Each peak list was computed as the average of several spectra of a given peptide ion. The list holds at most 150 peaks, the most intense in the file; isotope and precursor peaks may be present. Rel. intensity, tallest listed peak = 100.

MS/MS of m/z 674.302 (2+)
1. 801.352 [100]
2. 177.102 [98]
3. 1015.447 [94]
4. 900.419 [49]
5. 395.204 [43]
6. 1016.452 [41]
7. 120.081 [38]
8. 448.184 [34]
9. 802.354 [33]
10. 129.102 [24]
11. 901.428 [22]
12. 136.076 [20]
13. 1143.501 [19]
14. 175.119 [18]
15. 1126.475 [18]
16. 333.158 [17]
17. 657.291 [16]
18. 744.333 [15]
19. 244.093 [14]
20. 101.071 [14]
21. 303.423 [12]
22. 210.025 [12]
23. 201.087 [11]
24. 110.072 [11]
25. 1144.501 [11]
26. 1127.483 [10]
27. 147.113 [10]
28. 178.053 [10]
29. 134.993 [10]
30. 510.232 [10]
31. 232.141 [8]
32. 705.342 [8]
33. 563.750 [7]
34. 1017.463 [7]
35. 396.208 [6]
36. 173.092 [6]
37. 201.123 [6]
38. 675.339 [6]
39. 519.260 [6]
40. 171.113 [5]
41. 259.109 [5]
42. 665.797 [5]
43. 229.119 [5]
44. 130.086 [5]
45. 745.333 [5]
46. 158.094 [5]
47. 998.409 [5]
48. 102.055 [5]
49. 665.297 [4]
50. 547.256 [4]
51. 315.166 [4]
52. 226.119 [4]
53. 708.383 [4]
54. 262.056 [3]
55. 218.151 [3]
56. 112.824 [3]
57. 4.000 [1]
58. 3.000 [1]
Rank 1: [+57.0215]-FQDVGSFDYGR
Chance of being right: 99%
Mods: carbamidomethylation on the N-terminus
Molecular formula: C60H82N16O20
Monoisotopic mass: 1346.5891 Da
Order not shown by the fragments: S6-F7
Marked peaks:
101.071 imm(Q)
120.081 imm(F)
136.076 imm(Y)
158.094 y1-NH3
175.119 y1
177.102 a1
232.141 y2
244.093 int QD
333.158 b2
395.204 y3
396.208 y3 isotope
448.184 b3
510.232 y4
519.260 a4
547.256 b4
563.750 y10-NH3++
665.297 prec-H2O++
665.797 prec-H2O++ isotope
744.333 y6
745.333 y6 isotope
801.352 y7
802.354 y7 isotope
900.419 y8
901.428 y8 isotope
1015.447 y9
1016.452 y9 isotope
1017.463 y9 2nd isotope
1126.475 y10-NH3
1127.483 y10-NH3 isotope
1143.501 y10
1144.501 y10 isotope

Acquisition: The sample was taken from Escherichia coli. Precursor fragmentation: HCD.